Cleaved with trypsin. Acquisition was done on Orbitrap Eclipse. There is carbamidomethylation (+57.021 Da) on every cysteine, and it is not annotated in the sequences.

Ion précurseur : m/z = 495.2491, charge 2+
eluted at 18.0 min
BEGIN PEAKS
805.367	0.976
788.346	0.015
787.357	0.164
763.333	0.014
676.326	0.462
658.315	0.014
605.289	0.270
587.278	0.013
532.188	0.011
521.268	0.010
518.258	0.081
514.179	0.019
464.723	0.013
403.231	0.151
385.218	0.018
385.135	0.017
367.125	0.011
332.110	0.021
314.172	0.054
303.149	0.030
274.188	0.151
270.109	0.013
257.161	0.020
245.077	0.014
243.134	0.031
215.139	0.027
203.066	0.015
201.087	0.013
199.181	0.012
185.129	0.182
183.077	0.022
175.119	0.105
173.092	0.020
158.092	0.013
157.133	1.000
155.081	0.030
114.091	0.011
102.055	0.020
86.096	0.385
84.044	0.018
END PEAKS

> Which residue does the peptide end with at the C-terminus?
Arginine, written R.

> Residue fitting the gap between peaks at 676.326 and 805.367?
The separation is 129.041, consistent with glutamate (E) at residue mass 129.043.

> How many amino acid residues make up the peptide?
It has 9 residues.

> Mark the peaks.
| m/z | ion |
|---|---|
| 175.119 | y1+ |
| 274.188 | y2+ |
| 403.231 | y3+ |
| 518.258 | y4+ |
| 605.289 | y5+ |
| 303.149 | y5++ |
| 676.326 | y6+ |
| 805.367 | y7+ |
| 185.129 | b2+ |
| 314.172 | b3+ |
| 158.092 | y1-NH3+ |
| 257.161 | y2-NH3+ |
| 385.218 | y3-H2O+ |
| 658.315 | y6-H2O+ |
| 787.357 | y7-H2O+ |
| 788.346 | y7-NH3+ |
| 157.133 | a2+ |
| 173.092 | int(EA-CO) |
| 183.077 | int(EA-H2O) |
| 201.087 | int(EA) |
| 203.066 | int(SD) |
| 215.139 | int(IE-CO) |
| 243.134 | int(IE) |
| 245.077 | int(DE) |
| 332.110 | int(SDE) |
| 84.044 | imm. E-H2O |
| 86.096 | imm. L/I |
| 102.055 | imm. E |

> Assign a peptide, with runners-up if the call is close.
AIEASDEVR
Match confidence: almost certain
Close rivals: none in contention

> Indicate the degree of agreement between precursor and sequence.
Compared with the calculated m/z (495.2485), the error amounts to +1.1 ppm.